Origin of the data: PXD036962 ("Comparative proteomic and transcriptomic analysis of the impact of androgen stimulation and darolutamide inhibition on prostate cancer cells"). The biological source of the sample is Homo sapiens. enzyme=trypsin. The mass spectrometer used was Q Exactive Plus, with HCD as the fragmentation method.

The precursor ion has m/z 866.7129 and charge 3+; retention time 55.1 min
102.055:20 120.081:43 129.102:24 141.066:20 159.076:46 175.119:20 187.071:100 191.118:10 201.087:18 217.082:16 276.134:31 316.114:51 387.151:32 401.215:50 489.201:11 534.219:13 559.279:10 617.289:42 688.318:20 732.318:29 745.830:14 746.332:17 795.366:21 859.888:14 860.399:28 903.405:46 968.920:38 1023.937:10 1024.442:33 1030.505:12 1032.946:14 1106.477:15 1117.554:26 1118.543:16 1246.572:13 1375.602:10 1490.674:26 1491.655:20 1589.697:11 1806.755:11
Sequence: GEEAFQMSEVDEESGLKDSEPER 99%
Elemental formula: C106H164N28O46S | Calculated mass: 2597.1075 Da | Explained intensity: 88% | Cleavages seen: 18 of 22 | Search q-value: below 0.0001 | Taxon: Homo sapiens | Measured neutral mass: 2597.117 Da | Stretches of unproven order: G1-E2, G15-L16, S19-E20, P21-E22
Annotated peaks: imm. E 102.06, imm. F 120.08, a2 159.08, y1 175.12, b2 187.07, int EA 201.09, int SE 217.08, int FQ 276.13, b3 316.11, b4 387.15, y3 401.22, b5 534.22, y10^2 559.28, y5 617.29, y12^2 688.32, y6 732.32, y13^2 745.83, y13^2 isotope 746.33, y14^2 795.37, y15^2 859.89, y7 860.40, y16^2 903.41, y17^2 968.92, y18-H2O^2 1023.94, y18-NH3^2 1024.44, y9 1030.51, y18^2 1032.95, y19^2 1106.48, y10 1117.55, y11 1246.57, y13 1490.67, y14 1589.70